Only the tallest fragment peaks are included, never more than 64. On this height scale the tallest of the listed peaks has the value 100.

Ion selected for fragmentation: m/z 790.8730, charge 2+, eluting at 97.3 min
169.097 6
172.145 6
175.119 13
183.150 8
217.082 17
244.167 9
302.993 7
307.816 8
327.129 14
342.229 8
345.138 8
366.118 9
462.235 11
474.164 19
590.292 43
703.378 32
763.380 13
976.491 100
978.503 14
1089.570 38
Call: ESQM(+15.99)IWSLGASAER
Confidence in the match: firm
Chemical formula: C66H105N19O24S; Mass error: +0.9 ppm; Explained intensity: 77%; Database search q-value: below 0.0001; Residues the ladder does not order: E1-S2, W6-S7, G9-A10, S11-E13
Peak assignments: 175.12 is y1, 217.08 is b2, 327.13 is b3-H2O, 345.14 is b3, 462.24 is y4, 474.16 is b4-H2O, 590.29 is y6, 703.38 is y7, 976.49 is y9, 1089.57 is y10

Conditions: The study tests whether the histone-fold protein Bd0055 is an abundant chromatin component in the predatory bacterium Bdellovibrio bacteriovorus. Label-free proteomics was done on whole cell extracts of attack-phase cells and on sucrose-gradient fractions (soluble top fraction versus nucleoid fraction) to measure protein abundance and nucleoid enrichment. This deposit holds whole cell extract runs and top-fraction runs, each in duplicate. Proteolysis: trypsin. The fragments were produced by HCD.